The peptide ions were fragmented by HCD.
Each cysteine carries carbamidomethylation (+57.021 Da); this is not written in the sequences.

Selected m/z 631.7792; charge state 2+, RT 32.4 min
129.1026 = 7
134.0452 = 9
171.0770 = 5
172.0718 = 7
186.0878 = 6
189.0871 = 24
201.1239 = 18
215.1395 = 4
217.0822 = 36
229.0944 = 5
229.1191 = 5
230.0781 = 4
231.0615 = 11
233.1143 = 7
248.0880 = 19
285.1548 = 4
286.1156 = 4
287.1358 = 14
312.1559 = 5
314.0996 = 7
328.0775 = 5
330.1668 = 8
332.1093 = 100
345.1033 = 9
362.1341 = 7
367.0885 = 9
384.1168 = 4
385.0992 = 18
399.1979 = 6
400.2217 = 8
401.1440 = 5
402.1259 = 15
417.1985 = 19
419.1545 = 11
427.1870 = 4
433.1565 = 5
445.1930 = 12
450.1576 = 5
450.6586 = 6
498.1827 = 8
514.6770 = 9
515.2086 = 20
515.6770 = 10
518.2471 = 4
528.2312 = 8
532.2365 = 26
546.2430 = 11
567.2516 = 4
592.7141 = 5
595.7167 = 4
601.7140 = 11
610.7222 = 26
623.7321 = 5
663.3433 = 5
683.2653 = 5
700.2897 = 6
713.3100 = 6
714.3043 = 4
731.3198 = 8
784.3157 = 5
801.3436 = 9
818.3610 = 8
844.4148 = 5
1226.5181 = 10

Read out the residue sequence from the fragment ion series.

Precursor m/z 631.7792, charge 2+, neutral mass 1261.544 Da.

Reading the y ions from the C-terminus, with water plus a proton (19.018) as the start:
y1 134.0452: +115.0274 = D
y2 248.0880: +114.0428 = N
y3 362.1341: +114.0461 = N
y4 419.1545: +57.0204 = G
y5 532.2365: +113.0820 = L/I
y ion 818.3610: +286.1245 = residues left unassigned
Final y -> MH+: 444.19 = residues left unassigned

b-ion ladder, read starting at the N-terminus, from a single proton (1.007):
b2 217.0822: +216.0749 = possibly D + T, or E + S
b3 332.1093: +115.0271 = D
b4 445.1930: +113.0837 = L/I
b5 546.2430: +101.0500 = T
b7 731.3198: +185.0768 = possibly A + N, or G + Q
b8 844.4148: +113.0950 = L/I

Putting the steps together: [216.0749 Da]DLT[185.0768 Da]LGNND. This is not a full sequence. I and L are not distinguished.

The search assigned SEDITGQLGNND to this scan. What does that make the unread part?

216.0749 Da is SE, whose residues add up to 216.075.
185.0768 Da is GQ, whose residues add up to 185.080.
Total: 1261.542 Da calculated, 1261.544 Da from the precursor.

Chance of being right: 0.99
Peak assignments: 134.0452 (y1); 172.0718 (int. GN); 186.0878 (int. GQ); 189.0871 (a2); 201.1239 (int. DI-CO); 215.1395 (int. IT); 217.0822 (b2); 229.0944 (int. NN); 229.1191 (int. DI); 230.0781 (y2-H2O); 231.0615 (y2-NH3); 248.0880 (y2); 285.1548 (int. LGN); 286.1156 (int. GNN); 287.1358 (int. TGQ); 312.1559 (int. DIT-H2O); 314.0996 (b3-H2O); 330.1668 (int. DIT); 332.1093 (b3); 345.1033 (y3-NH3); 362.1341 (y3); 399.1979 (int. LGNN); 400.2217 (int. ITGQ); 401.1440 (y4-H2O); 402.1259 (y4-NH3); 417.1985 (a4); 419.1545 (y4); 427.1870 (b4-H2O); 445.1930 (b4); 515.2086 (y5-NH3); 518.2471 (a5); 528.2312 (b5-H2O); 532.2365 (y5); 546.2430 (b5); 700.2897 (y7-NH3); 713.3100 (b7-H2O); 714.3043 (b7-NH3); 731.3198 (b7); 801.3436 (y8-NH3); 818.3610 (y8); 844.4148 (b8)